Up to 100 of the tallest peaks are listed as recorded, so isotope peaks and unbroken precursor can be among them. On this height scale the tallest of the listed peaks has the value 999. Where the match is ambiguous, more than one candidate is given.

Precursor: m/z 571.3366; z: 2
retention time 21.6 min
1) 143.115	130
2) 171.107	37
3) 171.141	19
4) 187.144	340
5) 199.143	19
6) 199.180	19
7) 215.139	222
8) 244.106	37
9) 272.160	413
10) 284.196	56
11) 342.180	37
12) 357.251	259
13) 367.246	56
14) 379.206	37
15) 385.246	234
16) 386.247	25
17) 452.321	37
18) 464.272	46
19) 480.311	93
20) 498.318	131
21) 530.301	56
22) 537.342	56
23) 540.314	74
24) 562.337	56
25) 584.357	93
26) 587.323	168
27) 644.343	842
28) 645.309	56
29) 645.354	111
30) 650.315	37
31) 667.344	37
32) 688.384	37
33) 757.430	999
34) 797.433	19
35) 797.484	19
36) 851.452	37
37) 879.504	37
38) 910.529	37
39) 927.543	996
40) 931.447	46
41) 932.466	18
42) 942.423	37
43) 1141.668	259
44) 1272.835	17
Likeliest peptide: TIGILGGGQLGR
Chance of being right: 0.99
Mods: none
Chemical formula: C49H88N16O15
Precursor error: -2.5 ppm
Explained intensity: 81%
Cleavages seen: 7 of 11
Precursor neutral mass: 1140.659 Da
Stretches of unproven order: T1-I2, G8-L10, G11-R12
Assignments: 187.144 a2 | 215.139 b2 | 272.160 b3 | 284.196 internal IGI | 357.251 a4 | 385.246 b4 | 386.247 b4 13C | 464.272 y10++ | 480.311 b5-H2O | 530.301 y5 | 537.342 b6-H2O | 562.337 prec-H2O++ | 587.323 y6 | 644.343 y7 | 757.430 y8 | 910.529 b10 | 927.543 y10 | 1141.668 prec

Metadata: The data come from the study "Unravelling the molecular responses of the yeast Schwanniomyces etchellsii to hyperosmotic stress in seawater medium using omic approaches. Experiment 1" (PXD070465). Proteins were cut into peptides with trypsin. Recorded on TripleTOF 6600+.